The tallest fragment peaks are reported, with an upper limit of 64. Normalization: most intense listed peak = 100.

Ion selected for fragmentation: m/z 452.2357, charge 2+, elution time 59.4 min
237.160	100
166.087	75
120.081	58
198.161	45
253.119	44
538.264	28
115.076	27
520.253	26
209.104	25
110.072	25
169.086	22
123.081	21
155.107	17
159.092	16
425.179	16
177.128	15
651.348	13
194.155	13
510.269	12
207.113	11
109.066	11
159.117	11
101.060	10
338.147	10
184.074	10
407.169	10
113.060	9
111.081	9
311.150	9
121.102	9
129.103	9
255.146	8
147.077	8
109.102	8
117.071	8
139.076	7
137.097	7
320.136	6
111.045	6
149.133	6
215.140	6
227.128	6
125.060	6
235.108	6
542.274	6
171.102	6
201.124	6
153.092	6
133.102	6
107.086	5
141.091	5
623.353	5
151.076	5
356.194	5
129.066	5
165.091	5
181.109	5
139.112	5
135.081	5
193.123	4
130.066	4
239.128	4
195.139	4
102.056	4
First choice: HAESILSF
Confidence in the match: 0.99
Alternative assignments: none found
Modified residues: none | Mass error: +7.8 ppm | Species: Mus musculus | Observed mass: 902.457 Da
Peak labels: 166.087 y1; 253.119 y2; 209.104 b2; 338.147 b3; 425.179 b4; 538.264 b5; 651.348 b6; 235.108 y2-H2O; 320.136 b3-H2O; 407.169 b4-H2O; 520.253 b5-H2O; 181.109 a2; 510.269 a5; 623.353 a6; 102.056 Imm-E; 110.072 Imm-H; 120.081 Imm-F

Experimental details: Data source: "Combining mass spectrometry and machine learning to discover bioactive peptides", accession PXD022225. Species: Mus musculus. Recorded for this sample: material: brain; strain: C57BL/KS; genotype: Lepr db/+; health: lean control; time: age 15 weeks. No digest: the peptides were measured without adding a protease. Fragmented by HCD.